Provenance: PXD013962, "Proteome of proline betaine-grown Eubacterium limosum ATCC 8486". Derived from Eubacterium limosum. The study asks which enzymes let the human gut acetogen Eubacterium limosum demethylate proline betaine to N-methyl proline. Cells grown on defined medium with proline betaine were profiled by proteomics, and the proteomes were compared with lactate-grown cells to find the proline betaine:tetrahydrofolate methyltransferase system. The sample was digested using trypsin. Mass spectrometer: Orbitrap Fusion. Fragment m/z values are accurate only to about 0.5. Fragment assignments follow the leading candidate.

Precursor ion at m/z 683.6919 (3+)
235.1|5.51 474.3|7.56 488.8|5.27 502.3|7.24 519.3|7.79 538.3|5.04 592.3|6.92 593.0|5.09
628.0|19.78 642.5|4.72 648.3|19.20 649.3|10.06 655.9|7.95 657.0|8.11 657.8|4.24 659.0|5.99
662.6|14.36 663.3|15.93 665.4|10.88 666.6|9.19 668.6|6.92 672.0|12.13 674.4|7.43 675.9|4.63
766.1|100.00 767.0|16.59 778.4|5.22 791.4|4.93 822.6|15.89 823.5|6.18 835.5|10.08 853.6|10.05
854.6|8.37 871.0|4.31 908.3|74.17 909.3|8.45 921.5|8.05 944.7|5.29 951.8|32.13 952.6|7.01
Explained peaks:
m/z 235.1: b2
m/z 502.3: b5-NH3
m/z 519.3: b5
m/z 592.3: y11++
m/z 628.0: y12++
m/z 642.5: b12++
m/z 665.4: b6-NH3
m/z 766.1: y14++
m/z 778.4: b7-NH3
m/z 822.6: y15++
m/z 835.5: y8-H2O
m/z 853.6: y8
m/z 908.3: y17++
m/z 951.8: y18++ or b18++
Proposed sequence: FSGNLYIAC[Carbamidomethyl]GISGAIQHLK
Posterior probability: 90%
Calculated monoisotopic mass: 2048.0513 Da
Precursor mass error: +1.2 ppm
Matched intensity: 59%
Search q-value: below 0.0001
Observed mass: 2048.054 Da
Order not fixed by the main ion series: F1-S2, G3-N4, Y6-I7, C9-I11, G13-K19